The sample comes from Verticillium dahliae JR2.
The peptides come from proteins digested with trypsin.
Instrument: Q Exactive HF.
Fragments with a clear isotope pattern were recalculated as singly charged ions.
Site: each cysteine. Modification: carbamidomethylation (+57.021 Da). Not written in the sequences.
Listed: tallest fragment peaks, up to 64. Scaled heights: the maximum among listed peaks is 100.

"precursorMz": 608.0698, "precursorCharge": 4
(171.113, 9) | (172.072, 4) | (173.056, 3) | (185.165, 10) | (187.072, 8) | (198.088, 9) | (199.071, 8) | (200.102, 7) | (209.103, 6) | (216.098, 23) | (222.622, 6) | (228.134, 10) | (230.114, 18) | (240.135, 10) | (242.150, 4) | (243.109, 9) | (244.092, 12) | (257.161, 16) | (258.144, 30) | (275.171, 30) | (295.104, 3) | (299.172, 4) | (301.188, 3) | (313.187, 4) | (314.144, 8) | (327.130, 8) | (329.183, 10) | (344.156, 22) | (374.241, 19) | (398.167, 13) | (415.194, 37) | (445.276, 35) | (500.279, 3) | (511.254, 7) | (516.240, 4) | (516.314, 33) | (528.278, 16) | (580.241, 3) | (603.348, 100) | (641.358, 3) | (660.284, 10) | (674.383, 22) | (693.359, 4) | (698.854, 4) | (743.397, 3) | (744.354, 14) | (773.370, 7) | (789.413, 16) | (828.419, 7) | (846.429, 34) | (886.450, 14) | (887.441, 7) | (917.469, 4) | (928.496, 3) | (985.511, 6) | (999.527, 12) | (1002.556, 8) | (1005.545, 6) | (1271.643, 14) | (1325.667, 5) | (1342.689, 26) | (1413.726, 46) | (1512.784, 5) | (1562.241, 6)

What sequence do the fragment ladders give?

Converting the precursor at m/z 608.0698 (4+) to neutral mass gives 2428.250 Da.

Reading the y ions from the C-terminus, with water plus a proton (19.018) as the start:
y2 275.171: +256.153 = possibly K + Q (order not shown)
y3 374.241: +99.070 = V
y4 445.276: +71.035 = A
y5 516.314: +71.038 = A
y6 603.348: +87.034 = S
y7 674.383: +71.035 = A
y8 789.413: +115.030 = possibly D
y9 846.429: +57.016 = G
y10 917.469: +71.040 = A
Subtracting the last y ion from MH+: 1511.79 = an unresolved gap

The b-ion series, read from the N-terminus, with a start of 1.007 (one proton):
b2 216.098: +215.091 = possibly N + T, or Q + S (order not shown)
b3 344.156: +128.058 = Q
b4 415.194: +71.038 = A
b5 528.278: +113.084 = L/I
b6 641.358: +113.080 = L/I
b? 1271.643: +630.285 = an unresolved gap
b? 1342.689: +71.046 = A
b? 1413.726: +71.037 = A
b? 1512.784: +99.058 = V

Combined: {215.091}QALL{630.285}AAVAG{115.030}ASAAV{256.153}. These steps give only the mass of each gap. I and L are not distinguished.

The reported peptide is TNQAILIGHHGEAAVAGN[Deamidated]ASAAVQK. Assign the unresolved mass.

The gap of 215.091 is TN, calculated 215.091.
The gap of 630.285 is IGHHGE, calculated 630.287.
The gap of 115.030 is N[Deamidated], calculated 115.027.
The gap of 256.153 is QK, calculated 256.154.
Calculated mass 2428.246 Da; observed 2428.250 Da.

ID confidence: almost certain, 99%
Identified fragments:
* 275.17 = y2
* 374.24 = y3
* 445.28 = y4
* 516.31 = y5
* 603.35 = y6
* 674.38 = y7
* 789.41 = y8
* 846.43 = y9
* 917.47 = y10
* 216.10 = b2
* 344.16 = b3
* 415.19 = b4
* 528.28 = b5
* 641.36 = b6
* 1271.64 = b12
* 1342.69 = b13
* 1413.73 = b14
* 1512.78 = b15
* 257.16 = y2-H2O
* 258.14 = y2-NH3
* 329.18 = y7-NH3++
* 828.42 = y9-H2O
* 886.45 = y19-NH3++
* 198.09 = b2-H2O
* 199.07 = b2-NH3
* 327.13 = b3-NH3
* 398.17 = b4-NH3
* 511.25 = b5-NH3
* 1325.67 = b13-NH3
* 698.85 = b14-NH3++
* 171.11 = int. IG
* 173.06 = int. GN[Deamidated]
* 187.07 = int. GE
* 200.10 = int. QA
* 228.13 = int. VQ
* 230.11 = int. ASA
* 242.15 = int. AAV
* 243.11 = int. NQ
* 244.09 = int. AGN[Deamidated]
* 299.17 = int. AVQ
* 313.19 = int. QAI
* 314.14 = int. NQA